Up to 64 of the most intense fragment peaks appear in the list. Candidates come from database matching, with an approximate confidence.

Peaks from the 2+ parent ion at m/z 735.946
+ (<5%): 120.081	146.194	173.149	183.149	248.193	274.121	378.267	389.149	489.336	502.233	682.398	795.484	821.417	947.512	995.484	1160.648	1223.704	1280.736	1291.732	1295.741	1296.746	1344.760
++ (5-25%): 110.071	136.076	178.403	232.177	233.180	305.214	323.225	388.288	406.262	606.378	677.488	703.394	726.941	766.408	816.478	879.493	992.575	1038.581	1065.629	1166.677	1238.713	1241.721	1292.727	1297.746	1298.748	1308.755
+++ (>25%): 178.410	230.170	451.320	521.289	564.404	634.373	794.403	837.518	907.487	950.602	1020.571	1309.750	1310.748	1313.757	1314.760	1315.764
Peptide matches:
#1 [+304.2071]-TDIC[+57.0215]LLK[+304.2071], 99%
Mods: a TMTpro tag on the N-terminus, carbamidomethylation on C4 and a TMTpro tag on K7; Monoisotopic mass: 1469.8773 Da; Bonds covered: 6 of 6; Source protein: Dual specificity protein phosphatase 4 (DUSP4, Q13115); Location: 138-144; Order taken from the database: none
What each peak is: 451.320 y1; 564.404 y2; 677.488 y3; 837.518 y4; 950.602 y5; 1065.629 y6; 406.262 b1; 521.289 b2; 634.373 b3; 794.403 b4; 907.487 b5; 1020.571 b6; 378.267 a1; 606.378 a3; 766.408 a4; 879.493 a5; 992.575 a6; 726.941 parent-H2O++; 274.121 int. IC[+57.0215]; 389.149 int. DIC[+57.0215]; 502.233 int. DIC[+57.0215]L; 305.214 tag ion

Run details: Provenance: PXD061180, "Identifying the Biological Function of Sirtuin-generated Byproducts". Taxonomy: Homo sapiens. Sample details: strain: HCT116; material: cell lysate; extract: soluble fraction after 48-58 °C heat gradient; multiplexed treatments: water control, O-acetyl-ADP-ribose, ADP-ribose, nicotinamide, NAD, AMP (1 mM each). Proteolysis: trypsin. The spectra come from Orbitrap Fusion Lumos, and fragmentation was by HCD.